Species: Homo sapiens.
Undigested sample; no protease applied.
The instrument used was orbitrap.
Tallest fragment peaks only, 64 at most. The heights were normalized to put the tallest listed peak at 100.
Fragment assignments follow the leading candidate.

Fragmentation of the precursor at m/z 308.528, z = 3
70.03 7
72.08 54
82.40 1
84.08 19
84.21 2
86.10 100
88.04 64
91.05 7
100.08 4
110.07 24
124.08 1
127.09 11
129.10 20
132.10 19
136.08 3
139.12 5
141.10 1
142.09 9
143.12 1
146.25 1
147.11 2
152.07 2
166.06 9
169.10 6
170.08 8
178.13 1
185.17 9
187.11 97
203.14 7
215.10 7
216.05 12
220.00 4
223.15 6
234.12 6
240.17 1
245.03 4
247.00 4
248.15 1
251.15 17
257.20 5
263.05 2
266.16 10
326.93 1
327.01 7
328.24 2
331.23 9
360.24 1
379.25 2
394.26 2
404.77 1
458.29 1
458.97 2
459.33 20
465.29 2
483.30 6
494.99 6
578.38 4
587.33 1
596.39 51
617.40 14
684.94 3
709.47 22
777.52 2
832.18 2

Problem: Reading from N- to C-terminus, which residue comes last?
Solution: Leucine or isoleucine [L/I].

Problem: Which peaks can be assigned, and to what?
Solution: 132.10 (y1 +L) | 203.14 (y2 +A) | 331.23 (y3 +K) | 459.33 (y4 +K) | 596.39 (y5 +H) | 709.47 (y6 +L) | 404.77 (y7^2 +V) | 215.10 (b2 +DV) | 88.04 (a1) | 187.11 (a2) | 223.15 (internal LH-CO) | 251.15 (internal LH) | 257.20 (internal KK) | 266.16 (internal HK) | 328.24 (internal KKA) | 379.25 (internal LHK) | 394.26 (internal HKK) | 465.29 (internal HKKA) | 72.08 (immonium V) | 84.08 (immonium K-NH3) | 86.10 (immonium L/I) | 110.07 (immonium H)

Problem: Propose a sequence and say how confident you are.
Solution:
#1 DVLHKKAL, probability 99%

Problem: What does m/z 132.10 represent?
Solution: The ion y1 accounts for m/z 132.10: the last residue (L), charge 1+.